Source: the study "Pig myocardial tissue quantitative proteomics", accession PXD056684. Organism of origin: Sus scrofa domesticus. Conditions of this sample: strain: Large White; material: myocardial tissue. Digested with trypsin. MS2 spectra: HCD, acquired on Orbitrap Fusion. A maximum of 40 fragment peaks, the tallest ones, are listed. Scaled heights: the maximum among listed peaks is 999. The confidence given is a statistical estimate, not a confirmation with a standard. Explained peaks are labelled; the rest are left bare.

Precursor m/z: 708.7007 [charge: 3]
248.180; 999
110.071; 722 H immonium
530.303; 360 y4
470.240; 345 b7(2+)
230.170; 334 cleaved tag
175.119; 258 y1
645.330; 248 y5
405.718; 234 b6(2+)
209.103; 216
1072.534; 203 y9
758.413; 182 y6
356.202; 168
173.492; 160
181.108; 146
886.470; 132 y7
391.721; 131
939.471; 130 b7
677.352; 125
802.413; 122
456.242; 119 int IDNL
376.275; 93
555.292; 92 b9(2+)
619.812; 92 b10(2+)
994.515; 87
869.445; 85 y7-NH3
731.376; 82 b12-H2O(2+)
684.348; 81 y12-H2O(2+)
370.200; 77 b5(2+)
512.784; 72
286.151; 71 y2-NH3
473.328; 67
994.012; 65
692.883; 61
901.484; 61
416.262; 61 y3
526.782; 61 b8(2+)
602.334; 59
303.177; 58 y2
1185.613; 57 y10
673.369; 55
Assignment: (+229.16)-HADSVAELGEQIDNLQR
Estimated confidence: 99%
Precursor mass error: -0.3 ppm